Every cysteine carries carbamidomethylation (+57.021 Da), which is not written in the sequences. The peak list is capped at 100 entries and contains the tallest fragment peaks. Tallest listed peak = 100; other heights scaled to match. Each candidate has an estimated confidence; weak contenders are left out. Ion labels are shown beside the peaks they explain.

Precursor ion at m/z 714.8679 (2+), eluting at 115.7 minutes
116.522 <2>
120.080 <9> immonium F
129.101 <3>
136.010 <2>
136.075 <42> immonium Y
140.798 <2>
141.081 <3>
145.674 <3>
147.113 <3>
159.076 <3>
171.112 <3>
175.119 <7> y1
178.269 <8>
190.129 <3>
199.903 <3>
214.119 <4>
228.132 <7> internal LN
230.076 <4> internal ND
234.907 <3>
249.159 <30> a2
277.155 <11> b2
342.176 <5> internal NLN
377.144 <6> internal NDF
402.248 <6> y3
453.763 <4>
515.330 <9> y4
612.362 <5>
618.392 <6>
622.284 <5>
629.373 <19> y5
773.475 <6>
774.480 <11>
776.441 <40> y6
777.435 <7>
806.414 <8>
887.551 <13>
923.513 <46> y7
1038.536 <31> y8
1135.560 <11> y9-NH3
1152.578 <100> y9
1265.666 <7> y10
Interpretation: YLNDFFNLNIR (prob. 99%)
Mods: none
Intensity explained: 78%
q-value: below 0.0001
Order not shown by the fragments: N9-I10

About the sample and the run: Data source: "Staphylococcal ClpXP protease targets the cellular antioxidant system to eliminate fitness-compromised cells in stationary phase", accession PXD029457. Source organism: Staphylococcus aureus. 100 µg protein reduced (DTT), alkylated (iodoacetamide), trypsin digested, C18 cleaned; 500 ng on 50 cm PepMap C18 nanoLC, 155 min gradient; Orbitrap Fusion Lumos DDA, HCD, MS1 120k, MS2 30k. Proteolytic enzyme: trypsin. The instrument used was Orbitrap Fusion Lumos.